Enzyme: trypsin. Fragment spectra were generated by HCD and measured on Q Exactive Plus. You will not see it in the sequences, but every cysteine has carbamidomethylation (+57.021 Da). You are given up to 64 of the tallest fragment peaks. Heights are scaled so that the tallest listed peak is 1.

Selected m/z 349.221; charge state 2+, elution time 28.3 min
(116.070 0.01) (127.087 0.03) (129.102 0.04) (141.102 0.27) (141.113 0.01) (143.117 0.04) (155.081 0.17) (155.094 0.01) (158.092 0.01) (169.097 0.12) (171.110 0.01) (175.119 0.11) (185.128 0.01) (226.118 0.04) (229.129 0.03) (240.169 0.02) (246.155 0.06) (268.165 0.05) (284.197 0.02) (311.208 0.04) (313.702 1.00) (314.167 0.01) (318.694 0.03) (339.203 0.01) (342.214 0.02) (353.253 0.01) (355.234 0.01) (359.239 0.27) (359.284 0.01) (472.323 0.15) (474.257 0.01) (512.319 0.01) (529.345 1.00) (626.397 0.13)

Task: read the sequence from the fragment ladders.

Neutral mass 696.427 Da (precursor m/z 349.221, 2+).

Reading the y ions from the C-terminus, with water plus a proton (19.018) as the start:
y1 175.119: +156.101 = R
y2 246.155: +71.036 = A
y3 359.239: +113.084 = L/I
y4 472.323: +113.084 = L/I
y5 529.345: +57.022 = G
y6 626.397: +97.052 = P
Remaining mass between the last y ion and MH+: 71.04 = A

b-ion series, N-terminus onward, starting at 1.007 (a proton):
b2 169.097: +168.090 = a gap that fits A + P (order open)
b3 226.118: +57.021 = G
b4 339.203: +113.085 = L/I
Remainder from the last b ion to MH+ minus water: 340.22 = a gap of unknown composition

Calculated mass 696.428 Da; matched peptide APGIIAR. The mass differences alone cannot distinguish L from I.

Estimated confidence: 99%
Identified fragments:
  127.087 internal-PG-CO
  141.102 a(2)
  155.081 internal-PG
  158.092 y(1)-NH3
  169.097 b(2)
  175.119 y(1)
  185.128 internal-IA
  226.118 b(3)
  229.129 y(2)-NH3
  246.155 y(2)
  268.165 internal-PGI
  284.197 internal-GII
  311.208 a(4)
  313.702 y(6) 2+
  339.203 b(4)
  342.214 y(3)-NH3
  355.234 internal-GIIA
  359.239 y(3)
  472.323 y(4)
  512.319 y(5)-NH3
  529.345 y(5)
  626.397 y(6)